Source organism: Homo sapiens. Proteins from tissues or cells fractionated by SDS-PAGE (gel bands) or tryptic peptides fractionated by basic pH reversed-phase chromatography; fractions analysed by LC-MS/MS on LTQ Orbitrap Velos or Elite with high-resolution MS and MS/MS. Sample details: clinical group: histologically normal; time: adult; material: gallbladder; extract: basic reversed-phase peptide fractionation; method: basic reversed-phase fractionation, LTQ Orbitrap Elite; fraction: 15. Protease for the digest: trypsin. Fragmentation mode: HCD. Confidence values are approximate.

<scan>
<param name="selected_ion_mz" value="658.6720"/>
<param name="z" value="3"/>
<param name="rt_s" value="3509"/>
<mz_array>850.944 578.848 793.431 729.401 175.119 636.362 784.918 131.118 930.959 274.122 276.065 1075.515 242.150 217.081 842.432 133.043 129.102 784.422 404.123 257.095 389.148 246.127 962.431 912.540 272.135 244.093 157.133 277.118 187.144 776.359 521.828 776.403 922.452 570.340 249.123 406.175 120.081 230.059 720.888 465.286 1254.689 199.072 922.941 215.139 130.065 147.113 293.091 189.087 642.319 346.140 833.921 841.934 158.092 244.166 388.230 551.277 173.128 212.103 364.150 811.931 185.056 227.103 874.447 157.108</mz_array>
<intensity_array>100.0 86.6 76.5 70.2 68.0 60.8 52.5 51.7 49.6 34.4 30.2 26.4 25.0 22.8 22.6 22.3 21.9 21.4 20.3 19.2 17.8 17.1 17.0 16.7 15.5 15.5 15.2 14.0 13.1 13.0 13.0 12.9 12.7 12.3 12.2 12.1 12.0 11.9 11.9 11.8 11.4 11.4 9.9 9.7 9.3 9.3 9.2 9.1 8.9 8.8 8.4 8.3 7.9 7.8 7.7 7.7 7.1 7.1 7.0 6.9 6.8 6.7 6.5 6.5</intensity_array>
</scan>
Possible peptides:
1. IC[Carbamidomethyl]DQWDNLGALTQKRR 0.99
Modified residues: carbamidomethylation on C2
Formula: C83H136N28O26S
Precursor mass error: +2.0 ppm
Bonds covered: 9 of 15
Source protein: Alpha-actinin-1 (ACTN1, P12814)
Organism: Homo sapiens
Precursor neutral mass: 1972.994 Da
Order not shown by the fragments: G9-R15
Fragment ions: immonium C(cam) (133.043) | y(1)-H2O (157.108) | y(1)-NH3 (158.092) | y(1) (175.119) | LT-CO internal (187.144) | LT internal (215.139) | LGA internal (242.150) | DQ internal (244.093) | a(2) (246.127) | b(2) (274.122) | C[Carbamidomethyl]D internal (276.065) | b(3) (389.148) | C[Carbamidomethyl]DQ internal (404.123) | y(8)^2 (465.286) | y(9)^2 (521.828) | y(4)-NH3 (570.340) | y(10)^2 (578.848) | y(11)^2 (636.362) | y(12)-NH3^2 (720.888) | y(12)^2 (729.401) | y(13)-H2O^2 (784.422) | y(13)-NH3^2 (784.918) | y(13)^2 (793.431) | y(14)-H2O^2 (841.934) | y(14)-NH3^2 (842.432) | y(14)^2 (850.944) | y(8)-NH3 (912.540) | y(15)-NH3^2 (922.452) | y(15)^2 (930.959) | y(11)-NH3 (1254.689)